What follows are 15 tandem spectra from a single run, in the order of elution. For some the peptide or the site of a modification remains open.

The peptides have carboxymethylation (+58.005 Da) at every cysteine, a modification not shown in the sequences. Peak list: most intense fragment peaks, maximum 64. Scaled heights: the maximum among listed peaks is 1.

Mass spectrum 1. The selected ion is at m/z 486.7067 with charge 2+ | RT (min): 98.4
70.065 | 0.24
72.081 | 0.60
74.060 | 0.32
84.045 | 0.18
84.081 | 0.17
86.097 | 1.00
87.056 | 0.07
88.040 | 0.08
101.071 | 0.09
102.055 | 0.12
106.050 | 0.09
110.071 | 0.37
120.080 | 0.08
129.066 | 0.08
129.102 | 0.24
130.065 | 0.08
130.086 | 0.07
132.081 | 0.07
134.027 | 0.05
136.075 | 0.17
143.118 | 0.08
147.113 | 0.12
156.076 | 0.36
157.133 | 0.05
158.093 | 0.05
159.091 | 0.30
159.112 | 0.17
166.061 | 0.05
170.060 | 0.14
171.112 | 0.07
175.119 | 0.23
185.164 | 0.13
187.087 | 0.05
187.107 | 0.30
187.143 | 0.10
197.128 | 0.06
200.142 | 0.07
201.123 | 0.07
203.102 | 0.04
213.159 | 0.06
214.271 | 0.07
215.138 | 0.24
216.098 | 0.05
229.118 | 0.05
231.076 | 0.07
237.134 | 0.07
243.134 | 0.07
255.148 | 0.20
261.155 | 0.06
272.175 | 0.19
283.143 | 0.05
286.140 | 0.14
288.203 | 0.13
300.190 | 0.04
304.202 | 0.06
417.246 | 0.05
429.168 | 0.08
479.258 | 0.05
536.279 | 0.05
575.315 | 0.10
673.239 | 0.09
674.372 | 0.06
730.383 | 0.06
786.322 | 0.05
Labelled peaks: 156.076 -> y1 | 429.168 -> y4 | 673.239 -> y6 | 786.322 -> y7 | 272.175 -> a2 | 84.045 -> Imm-E-H2O | 86.097 -> Imm-L/I | 88.040 -> Imm-D | 102.055 -> Imm-E | 110.071 -> Imm-H | 159.091 -> Imm-W
Best hit: WLDEGSEH 0.70

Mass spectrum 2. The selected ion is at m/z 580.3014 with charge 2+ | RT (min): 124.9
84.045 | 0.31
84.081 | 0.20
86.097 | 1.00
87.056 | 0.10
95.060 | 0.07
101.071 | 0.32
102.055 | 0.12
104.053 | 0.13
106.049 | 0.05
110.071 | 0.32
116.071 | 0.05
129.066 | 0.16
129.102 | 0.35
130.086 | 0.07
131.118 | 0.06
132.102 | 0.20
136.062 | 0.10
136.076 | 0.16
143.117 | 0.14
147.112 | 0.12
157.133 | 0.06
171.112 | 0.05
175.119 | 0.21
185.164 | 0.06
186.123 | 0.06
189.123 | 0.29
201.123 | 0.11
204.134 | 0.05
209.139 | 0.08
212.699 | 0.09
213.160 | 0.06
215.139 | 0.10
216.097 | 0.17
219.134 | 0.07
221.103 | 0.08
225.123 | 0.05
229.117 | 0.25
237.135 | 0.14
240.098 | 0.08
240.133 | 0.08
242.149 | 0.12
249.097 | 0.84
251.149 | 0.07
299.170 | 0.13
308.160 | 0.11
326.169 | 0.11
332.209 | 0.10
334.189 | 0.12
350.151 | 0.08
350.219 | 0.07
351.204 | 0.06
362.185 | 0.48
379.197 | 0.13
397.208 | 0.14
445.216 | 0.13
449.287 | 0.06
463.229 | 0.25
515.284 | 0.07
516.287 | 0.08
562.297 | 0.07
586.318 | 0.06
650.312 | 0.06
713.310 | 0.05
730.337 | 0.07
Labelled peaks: 132.102 -> y1 | 189.123 -> y2 | 216.097 -> b2 | 730.337 -> b6 | 171.112 -> y2-H2O | 299.170 -> y3-H2O | 713.310 -> b6-NH3 | 84.045 -> Imm-E-H2O | 84.081 -> Imm-K-NH3 | 86.097 -> Imm-L/I | 87.056 -> Imm-N | 101.071 -> Imm-Q | 102.055 -> Imm-E
Best hit: TNEKEQLQGL 0.65

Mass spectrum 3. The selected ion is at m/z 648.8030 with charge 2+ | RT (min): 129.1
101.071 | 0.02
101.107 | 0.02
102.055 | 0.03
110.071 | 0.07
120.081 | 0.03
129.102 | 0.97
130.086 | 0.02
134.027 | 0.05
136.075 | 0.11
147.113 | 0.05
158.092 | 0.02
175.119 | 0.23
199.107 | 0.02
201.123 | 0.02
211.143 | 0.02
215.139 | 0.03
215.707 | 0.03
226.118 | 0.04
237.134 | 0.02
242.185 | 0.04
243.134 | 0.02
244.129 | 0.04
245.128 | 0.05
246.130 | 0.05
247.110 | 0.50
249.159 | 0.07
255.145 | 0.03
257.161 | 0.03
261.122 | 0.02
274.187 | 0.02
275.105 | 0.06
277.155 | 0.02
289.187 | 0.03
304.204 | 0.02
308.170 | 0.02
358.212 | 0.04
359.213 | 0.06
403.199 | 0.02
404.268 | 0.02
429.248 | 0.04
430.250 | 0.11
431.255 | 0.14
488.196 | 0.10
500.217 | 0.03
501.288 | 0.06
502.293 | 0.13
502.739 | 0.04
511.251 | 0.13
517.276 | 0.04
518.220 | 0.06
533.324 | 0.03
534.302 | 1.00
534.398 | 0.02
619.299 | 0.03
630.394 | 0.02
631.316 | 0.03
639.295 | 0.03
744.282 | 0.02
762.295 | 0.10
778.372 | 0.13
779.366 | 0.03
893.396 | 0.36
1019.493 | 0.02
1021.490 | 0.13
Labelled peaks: 175.119 -> y1 | 274.187 -> y2 | 534.302 -> y4 | 778.372 -> y6 | 893.396 -> y7 | 1021.490 -> y8 | 511.251 -> y8^2 | 275.105 -> b2 | 403.199 -> b3 | 518.220 -> b4 | 762.295 -> b6 | 158.092 -> y1-NH3 | 257.161 -> y2-NH3 | 517.276 -> y4-NH3 | 631.316 -> y5-H2O | 502.739 -> y8-NH3^2 | 500.217 -> b4-H2O | 744.282 -> b6-H2O | 134.027 -> a1 | 247.110 -> a2 | 639.295 -> parent-H2O^2 | 242.185 -> int. LK | 244.129 -> int. KD | 261.122 -> int. PY | 488.196 -> int. KDED | 101.107 -> Imm-K | 102.055 -> Imm-E | 136.075 -> Imm-Y
Best hit: CLKDEDPYVR at M+1 0.99
Cleavages seen: 6 of 9 | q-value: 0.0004 | Order not shown by the fragments: C1-L2, E5-D6, P7-Y8

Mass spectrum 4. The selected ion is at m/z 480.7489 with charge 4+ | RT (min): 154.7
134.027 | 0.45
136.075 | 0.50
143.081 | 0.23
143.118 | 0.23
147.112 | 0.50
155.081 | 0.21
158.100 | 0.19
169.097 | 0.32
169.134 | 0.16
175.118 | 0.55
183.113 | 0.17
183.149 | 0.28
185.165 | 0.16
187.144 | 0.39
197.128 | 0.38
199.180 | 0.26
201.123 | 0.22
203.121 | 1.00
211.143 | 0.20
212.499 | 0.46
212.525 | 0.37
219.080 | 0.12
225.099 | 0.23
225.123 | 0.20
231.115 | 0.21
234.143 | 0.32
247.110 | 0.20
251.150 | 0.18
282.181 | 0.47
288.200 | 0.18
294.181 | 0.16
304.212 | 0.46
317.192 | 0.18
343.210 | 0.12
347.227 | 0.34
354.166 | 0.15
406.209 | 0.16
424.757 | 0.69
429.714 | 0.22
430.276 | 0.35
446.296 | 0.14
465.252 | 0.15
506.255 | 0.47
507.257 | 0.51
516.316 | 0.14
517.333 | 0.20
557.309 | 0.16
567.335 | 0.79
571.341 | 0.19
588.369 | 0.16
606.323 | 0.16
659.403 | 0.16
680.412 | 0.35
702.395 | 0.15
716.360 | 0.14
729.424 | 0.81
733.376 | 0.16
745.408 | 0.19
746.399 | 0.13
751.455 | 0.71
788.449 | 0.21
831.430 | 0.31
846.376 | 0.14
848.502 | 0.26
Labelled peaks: 147.112 -> y1 | 234.143 -> y2 | 347.227 -> y3 | 446.296 -> y4 | 517.333 -> y5 | 588.369 -> y6 | 659.403 -> y7 | 788.449 -> y8 | 225.099 -> b2 | 429.714 -> b8^2 | 571.341 -> y6-NH3
Best hit: SHSRPVGHCLEAAAVLSK 0.90
Precursor mass error: -1.0 ppm | Cleavages seen: 10 of 17 | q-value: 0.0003 | Order not shown by the fragments: S1-H2, S3-H8, C9-L10

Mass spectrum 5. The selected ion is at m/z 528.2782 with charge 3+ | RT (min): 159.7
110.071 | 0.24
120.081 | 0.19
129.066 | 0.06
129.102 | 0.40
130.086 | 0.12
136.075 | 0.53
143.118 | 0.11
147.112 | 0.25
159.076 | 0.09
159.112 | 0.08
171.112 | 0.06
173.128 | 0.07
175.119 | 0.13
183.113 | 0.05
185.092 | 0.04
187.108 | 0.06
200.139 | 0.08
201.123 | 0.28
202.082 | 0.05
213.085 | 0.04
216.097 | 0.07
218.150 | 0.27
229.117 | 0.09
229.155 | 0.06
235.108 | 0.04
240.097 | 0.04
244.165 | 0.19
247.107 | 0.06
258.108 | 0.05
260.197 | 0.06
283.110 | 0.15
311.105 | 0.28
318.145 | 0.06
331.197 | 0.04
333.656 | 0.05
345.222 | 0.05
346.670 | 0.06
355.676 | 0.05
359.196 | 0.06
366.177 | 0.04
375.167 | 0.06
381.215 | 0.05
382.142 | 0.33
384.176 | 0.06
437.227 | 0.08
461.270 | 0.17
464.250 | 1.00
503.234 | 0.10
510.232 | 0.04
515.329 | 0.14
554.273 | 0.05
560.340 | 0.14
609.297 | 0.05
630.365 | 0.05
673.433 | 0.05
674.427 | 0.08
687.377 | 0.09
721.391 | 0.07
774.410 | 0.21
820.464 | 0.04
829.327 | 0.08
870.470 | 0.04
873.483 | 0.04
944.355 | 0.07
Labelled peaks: 175.119 -> y1 | 345.222 -> y3 | 515.329 -> y5 | 687.377 -> y7 | 774.410 -> y8 | 873.483 -> y9 | 229.117 -> b2 | 609.297 -> b5 | 355.676 -> b6^2 | 346.670 -> b6-H2O^2 | 201.123 -> a2 | 110.071 -> Imm-H
Best hit: DLKDHTVSGN(deam)GLGIR 0.98
Precursor mass error: +1.1 ppm | Cleavages seen: 8 of 14 | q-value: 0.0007 | Protein: Protein piccolo (PCLO, F7GR19) | Residues: 4472-4486 | Order not shown by the fragments: D1-L2, K3-H5, G9-N10, G11-L12, G13-I14

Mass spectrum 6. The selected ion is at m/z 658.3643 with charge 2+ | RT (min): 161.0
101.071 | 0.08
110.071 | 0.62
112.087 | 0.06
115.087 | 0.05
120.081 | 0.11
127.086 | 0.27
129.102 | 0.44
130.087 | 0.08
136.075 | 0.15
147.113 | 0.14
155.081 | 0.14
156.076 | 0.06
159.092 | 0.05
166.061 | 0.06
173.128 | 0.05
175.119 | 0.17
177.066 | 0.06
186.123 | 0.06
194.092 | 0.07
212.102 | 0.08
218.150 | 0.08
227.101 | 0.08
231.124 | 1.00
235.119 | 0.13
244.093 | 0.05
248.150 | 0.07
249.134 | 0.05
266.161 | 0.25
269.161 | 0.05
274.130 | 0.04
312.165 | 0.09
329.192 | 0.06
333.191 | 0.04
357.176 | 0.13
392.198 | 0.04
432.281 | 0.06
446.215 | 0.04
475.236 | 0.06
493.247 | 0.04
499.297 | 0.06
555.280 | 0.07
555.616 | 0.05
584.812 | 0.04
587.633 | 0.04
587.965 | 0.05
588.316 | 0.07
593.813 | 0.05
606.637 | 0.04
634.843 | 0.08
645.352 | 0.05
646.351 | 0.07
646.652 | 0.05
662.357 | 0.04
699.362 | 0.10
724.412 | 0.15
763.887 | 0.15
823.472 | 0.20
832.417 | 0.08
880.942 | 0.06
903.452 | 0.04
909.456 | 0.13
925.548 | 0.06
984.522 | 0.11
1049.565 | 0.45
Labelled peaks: 147.113 -> y1 | 218.150 -> y2 | 432.281 -> y4 | 823.472 -> y7 | 1049.565 -> y9 | 593.813 -> y10^2 | 266.161 -> b2 | 584.812 -> b10^2 | 129.102 -> y1-H2O | 130.087 -> y1-NH3 | 248.150 -> b2-H2O | 249.134 -> b2-NH3 | 392.198 -> int. PFF | 493.247 -> int. PFFT | 110.071 -> Imm-H | 120.081 -> Imm-F
Best hit: KHPEPFFTLAK at M+1 0.99
Cleavages seen: 6 of 10 | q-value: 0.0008 | Protein: NAD-dependent protein deacetylase (SIRT2, U3F1Y5) | Residues: 126-136 | Order not shown by the fragments: P3-E4, P5-F7, T8-L9

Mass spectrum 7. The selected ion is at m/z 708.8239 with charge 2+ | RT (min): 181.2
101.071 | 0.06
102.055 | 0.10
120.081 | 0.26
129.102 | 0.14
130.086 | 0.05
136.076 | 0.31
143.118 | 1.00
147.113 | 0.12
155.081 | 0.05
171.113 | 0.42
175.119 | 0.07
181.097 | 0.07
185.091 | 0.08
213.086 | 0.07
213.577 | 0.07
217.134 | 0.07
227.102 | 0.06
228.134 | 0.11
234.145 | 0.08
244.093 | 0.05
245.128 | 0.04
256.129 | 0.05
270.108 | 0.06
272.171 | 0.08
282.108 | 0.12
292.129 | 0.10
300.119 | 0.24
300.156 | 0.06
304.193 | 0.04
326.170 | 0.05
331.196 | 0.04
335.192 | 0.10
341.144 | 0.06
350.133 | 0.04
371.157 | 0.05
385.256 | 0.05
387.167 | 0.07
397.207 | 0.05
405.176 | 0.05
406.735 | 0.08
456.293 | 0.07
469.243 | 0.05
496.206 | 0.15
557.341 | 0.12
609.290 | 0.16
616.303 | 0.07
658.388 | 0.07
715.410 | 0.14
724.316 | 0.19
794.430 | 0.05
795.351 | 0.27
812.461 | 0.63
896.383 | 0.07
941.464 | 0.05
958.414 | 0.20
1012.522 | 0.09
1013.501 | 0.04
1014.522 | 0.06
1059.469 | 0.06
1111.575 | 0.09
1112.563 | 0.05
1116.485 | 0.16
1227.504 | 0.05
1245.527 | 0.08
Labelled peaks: 147.113 -> y1 | 234.145 -> y2 | 335.192 -> y3 | 496.206 -> y4 | 609.290 -> y5 | 724.316 -> y6 | 795.351 -> y7 | 958.414 -> y8 | 1059.469 -> y9 | 1116.485 -> y10 | 1245.527 -> y11 | 171.113 -> b2 | 300.156 -> b3 | 129.102 -> y1-H2O | 130.086 -> y1-NH3 | 143.118 -> a2 | 350.133 -> int. YAD | 102.055 -> Imm-E | 136.076 -> Imm-Y
Best hit: GIEGTYADLCTSK at M+1 0.99
Cleavages seen: 11 of 12 | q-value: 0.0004 | Protein: Long-chain-fatty-acid--CoA ligase (ACSL6, U3D011) | Residues: 641-653 | Order not shown by the fragments: G1-I2

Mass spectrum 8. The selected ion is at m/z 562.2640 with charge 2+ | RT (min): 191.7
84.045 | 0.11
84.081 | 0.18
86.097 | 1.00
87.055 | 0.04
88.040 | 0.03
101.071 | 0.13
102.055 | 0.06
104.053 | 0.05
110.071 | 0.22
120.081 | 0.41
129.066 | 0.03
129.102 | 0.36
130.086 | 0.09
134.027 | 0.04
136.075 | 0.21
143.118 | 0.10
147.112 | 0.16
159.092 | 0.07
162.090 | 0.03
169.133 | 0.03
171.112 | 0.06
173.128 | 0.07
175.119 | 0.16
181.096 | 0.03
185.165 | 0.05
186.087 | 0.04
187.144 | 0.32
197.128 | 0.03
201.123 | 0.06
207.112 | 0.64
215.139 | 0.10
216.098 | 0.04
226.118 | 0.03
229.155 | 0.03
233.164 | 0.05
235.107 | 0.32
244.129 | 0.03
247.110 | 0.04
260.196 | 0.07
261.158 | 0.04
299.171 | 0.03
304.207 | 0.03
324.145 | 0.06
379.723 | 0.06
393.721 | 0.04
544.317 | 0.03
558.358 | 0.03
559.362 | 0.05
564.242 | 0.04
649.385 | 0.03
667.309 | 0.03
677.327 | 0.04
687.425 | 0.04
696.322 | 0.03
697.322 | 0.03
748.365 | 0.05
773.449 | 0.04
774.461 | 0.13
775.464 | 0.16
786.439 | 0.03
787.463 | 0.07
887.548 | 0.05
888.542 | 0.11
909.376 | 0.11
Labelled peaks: 175.119 -> y1 | 564.242 -> y4 | 677.327 -> y5 | 748.365 -> y6 | 909.376 -> y7 | 215.139 -> b2 | 197.128 -> b2-H2O | 187.144 -> a2 | 86.097 -> Imm-L/I | 88.040 -> Imm-D
Best hit: TLCALCIDR 0.65

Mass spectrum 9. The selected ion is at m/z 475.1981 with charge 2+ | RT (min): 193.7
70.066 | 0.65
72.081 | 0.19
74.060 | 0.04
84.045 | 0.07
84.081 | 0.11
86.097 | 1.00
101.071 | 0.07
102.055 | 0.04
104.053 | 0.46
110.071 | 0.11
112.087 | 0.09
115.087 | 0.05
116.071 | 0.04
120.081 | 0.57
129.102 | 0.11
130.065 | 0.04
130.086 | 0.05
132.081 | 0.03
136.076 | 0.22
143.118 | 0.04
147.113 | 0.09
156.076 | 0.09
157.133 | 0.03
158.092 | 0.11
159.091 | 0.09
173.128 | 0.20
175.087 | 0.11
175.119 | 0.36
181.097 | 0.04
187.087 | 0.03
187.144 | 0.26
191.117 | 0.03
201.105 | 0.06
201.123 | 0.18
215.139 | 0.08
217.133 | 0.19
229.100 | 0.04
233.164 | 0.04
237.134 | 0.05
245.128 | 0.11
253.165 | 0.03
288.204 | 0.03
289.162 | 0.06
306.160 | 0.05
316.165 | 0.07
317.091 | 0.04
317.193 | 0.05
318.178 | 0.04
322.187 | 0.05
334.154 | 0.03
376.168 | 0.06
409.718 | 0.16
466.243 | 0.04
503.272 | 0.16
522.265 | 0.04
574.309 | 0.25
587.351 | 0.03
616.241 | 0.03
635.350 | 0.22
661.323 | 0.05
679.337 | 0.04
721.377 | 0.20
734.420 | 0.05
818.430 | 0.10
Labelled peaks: none
Best hit: unidentified

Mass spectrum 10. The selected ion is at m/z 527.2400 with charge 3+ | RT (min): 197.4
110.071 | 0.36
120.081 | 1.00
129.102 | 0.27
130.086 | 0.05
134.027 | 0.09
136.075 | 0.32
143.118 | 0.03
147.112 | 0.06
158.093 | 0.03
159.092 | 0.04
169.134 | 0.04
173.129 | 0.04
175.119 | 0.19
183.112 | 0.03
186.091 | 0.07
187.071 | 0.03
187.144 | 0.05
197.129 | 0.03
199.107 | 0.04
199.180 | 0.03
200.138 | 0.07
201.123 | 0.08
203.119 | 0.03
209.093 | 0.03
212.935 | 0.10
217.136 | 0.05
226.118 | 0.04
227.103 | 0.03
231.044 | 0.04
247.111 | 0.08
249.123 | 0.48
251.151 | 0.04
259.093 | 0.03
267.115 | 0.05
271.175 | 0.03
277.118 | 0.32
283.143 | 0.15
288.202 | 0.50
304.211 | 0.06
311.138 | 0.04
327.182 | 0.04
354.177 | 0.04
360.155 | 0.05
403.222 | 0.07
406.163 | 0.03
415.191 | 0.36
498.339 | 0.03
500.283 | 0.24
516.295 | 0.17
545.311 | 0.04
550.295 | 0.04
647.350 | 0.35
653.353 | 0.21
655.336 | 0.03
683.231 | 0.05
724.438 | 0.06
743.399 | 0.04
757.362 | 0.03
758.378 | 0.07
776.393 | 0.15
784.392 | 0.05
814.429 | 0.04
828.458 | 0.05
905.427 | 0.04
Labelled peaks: 247.111 -> y2 | 516.295 -> y4 | 653.353 -> y5 | 327.182 -> y5^2 | 784.392 -> y6 | 683.231 -> b5 | 134.027 -> a1 | 110.071 -> Imm-H | 136.075 -> Imm-Y
Best hit: CDKYDIMHLRPM 0.55

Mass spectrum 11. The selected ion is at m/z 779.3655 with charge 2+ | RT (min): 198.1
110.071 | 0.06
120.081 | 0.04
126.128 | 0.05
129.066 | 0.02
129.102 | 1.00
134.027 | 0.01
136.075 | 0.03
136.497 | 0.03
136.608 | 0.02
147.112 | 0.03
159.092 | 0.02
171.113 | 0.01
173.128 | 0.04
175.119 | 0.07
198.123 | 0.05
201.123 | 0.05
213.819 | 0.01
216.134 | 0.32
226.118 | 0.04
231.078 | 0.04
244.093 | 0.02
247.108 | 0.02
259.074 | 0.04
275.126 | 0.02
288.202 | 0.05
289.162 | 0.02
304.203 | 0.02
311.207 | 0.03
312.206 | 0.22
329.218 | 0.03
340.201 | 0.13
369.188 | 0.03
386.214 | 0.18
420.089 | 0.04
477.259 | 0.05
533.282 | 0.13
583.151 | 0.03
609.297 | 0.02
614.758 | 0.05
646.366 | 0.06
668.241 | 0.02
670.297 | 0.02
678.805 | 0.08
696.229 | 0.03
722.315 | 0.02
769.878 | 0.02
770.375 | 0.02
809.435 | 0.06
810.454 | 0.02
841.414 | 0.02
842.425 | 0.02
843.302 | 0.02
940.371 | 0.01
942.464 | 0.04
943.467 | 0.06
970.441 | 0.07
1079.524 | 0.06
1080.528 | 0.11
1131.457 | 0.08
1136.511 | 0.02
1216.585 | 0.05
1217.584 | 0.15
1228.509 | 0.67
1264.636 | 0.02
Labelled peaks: 175.119 -> y1 | 289.162 -> y3 | 386.214 -> y4 | 533.282 -> y5 | 646.366 -> y6 | 809.435 -> y7 | 970.441 -> y8 | 1131.457 -> y9 | 1228.509 -> y10 | 614.758 -> y10^2 | 678.805 -> y11^2 | 722.315 -> y12^2 | 201.123 -> b2 | 329.218 -> b3 | 369.188 -> y4-NH3 | 670.297 -> y11-NH3^2 | 311.207 -> b3-H2O | 173.128 -> a2 | 420.089 -> int. PCC | 583.151 -> int. PCCY | 843.302 -> int. PCCYIF | 120.081 -> Imm-F | 136.075 -> Imm-Y
Best hit: LSKPCCYIFPGGR at M+1 0.99
Cleavages seen: 11 of 12 | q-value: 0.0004 | Order not shown by the fragments: none

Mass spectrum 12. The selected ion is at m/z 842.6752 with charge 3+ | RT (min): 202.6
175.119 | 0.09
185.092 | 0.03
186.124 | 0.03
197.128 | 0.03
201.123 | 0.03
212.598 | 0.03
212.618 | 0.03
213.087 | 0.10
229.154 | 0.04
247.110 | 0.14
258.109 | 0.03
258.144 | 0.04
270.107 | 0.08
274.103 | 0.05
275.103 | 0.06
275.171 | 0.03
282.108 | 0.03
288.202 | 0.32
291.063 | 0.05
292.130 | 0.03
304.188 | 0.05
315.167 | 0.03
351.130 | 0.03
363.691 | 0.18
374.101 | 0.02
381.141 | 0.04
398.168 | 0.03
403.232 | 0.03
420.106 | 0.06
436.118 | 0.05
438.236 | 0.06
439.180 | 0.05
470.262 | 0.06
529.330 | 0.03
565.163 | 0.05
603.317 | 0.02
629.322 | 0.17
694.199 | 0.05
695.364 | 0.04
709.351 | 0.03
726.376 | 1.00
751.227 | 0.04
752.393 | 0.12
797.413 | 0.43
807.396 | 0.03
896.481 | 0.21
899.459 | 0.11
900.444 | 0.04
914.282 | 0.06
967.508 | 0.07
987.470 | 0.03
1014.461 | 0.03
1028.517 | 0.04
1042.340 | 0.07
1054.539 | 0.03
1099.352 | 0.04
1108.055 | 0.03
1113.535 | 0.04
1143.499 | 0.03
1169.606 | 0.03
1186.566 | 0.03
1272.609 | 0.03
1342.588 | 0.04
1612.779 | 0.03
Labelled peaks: 175.119 -> y1 | 288.202 -> y2 | 403.232 -> y3 | 629.322 -> y5 | 315.167 -> y5^2 | 726.376 -> y6 | 363.691 -> y6^2 | 797.413 -> y7 | 896.481 -> y8 | 967.508 -> y9 | 1054.539 -> y10 | 275.103 -> b2 | 436.118 -> b3 | 565.163 -> b4 | 694.199 -> b5 | 751.227 -> b6 | 914.282 -> b7 | 1042.340 -> b8 | 1099.352 -> b9 | 709.351 -> y6-NH3 | 247.110 -> a2 | 185.092 -> int. PD-CO | 213.087 -> int. PD | 258.144 -> int. SAV | 270.107 -> int. GPD | 291.063 -> int. CE | 292.130 -> int. YQ | 374.101 -> int. PDC | 398.168 -> int. QGPD | 420.106 -> int. CEE | 439.180 -> int. PPED
Best hit: CICEEGYQGPDCSAVAPPEDLR 0.99
Precursor mass error: +0.2 ppm | Cleavages seen: 17 of 21 | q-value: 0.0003 | Order not shown by the fragments: C1-I2, P10-C12, P18-E19

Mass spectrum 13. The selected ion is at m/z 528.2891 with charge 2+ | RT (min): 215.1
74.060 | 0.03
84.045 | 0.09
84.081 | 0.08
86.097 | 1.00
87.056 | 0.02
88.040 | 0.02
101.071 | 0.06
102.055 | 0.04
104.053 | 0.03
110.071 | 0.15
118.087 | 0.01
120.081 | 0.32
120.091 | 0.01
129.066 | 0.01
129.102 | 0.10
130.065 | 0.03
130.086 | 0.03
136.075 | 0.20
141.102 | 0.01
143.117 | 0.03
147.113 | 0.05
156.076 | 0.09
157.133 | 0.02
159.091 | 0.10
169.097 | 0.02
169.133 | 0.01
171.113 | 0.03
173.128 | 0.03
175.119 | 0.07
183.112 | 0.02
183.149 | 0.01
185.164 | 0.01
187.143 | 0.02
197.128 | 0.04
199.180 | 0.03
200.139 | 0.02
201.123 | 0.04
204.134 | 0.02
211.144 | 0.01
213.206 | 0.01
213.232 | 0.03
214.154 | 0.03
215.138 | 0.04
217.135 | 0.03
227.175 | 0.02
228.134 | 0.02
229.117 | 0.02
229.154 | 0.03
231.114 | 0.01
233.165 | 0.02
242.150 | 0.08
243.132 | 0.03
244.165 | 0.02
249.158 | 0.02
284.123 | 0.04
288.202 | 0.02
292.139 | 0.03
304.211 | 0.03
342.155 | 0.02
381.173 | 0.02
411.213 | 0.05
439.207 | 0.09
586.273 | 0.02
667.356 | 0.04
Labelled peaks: none
Best hit: none found

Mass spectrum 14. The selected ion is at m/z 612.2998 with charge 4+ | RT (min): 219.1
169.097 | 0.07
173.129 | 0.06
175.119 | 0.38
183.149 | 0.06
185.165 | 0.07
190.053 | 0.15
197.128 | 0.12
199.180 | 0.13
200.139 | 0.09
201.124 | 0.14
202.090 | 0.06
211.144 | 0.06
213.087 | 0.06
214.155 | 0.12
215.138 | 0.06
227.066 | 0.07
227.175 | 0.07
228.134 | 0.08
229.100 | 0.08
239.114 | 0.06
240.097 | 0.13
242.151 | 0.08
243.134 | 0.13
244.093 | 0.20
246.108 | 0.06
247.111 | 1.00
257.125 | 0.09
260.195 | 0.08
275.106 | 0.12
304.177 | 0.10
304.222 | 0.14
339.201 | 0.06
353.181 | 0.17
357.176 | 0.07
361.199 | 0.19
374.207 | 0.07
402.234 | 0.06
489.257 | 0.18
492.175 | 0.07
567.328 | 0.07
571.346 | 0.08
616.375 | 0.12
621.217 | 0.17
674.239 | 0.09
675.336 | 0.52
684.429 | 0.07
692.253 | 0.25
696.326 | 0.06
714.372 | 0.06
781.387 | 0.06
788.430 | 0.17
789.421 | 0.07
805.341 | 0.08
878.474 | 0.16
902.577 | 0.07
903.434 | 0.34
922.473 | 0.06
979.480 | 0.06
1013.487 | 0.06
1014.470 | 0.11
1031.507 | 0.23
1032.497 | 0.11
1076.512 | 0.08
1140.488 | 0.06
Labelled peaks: 175.119 -> y1 | 567.328 -> y5 | 714.372 -> y6 | 979.480 -> y8 | 1140.488 -> y9 | 275.106 -> b2 | 1013.487 -> y17-H2O^2 | 247.111 -> a2
Best hit: CIQQILEAVLHCHQM(ox)GVVHR 0.50

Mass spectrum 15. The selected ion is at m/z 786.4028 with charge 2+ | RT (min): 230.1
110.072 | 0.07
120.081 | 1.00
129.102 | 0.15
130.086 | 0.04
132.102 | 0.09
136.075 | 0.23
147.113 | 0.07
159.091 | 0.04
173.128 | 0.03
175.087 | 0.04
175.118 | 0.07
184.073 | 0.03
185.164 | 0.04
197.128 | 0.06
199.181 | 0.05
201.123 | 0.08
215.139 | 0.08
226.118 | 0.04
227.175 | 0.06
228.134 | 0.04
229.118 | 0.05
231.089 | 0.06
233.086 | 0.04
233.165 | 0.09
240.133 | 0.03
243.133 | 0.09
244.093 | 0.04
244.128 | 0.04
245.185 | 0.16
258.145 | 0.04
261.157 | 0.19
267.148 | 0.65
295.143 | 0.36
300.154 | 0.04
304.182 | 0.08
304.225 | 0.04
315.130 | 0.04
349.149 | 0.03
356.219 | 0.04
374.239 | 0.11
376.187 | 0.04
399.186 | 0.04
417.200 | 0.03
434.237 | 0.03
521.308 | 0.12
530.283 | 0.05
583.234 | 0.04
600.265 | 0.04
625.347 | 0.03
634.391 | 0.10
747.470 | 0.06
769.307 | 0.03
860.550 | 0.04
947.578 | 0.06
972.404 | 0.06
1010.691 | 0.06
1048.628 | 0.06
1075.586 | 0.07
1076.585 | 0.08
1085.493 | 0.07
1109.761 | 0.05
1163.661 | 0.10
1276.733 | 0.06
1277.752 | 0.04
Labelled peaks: 132.102 -> y1 | 245.185 -> y2 | 600.265 -> b6 | 972.404 -> b9 | 1085.493 -> b10 | 227.175 -> y2-H2O | 356.219 -> y3-H2O | 583.234 -> b6-NH3 | 769.307 -> b7-NH3 | 258.145 -> a3 | 159.091 -> Imm-W
Best hit: DGLNEAWADLLELI 0.85
Precursor mass error: +2.0 ppm | Cleavages seen: 5 of 13 | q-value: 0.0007 | Order not shown by the fragments: D1-A6, W7-D9, L11-E12

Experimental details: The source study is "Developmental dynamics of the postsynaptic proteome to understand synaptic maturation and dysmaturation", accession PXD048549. The study's record names Callithrix jacchus and Mus musculus. Recorded for this sample: health: normal; time: adult; extract: postsynaptic density fraction. Proteolysis was carried out with trypsin. For these measurements the instrument was Q Exactive HF-X and fragmentation was done by HCD.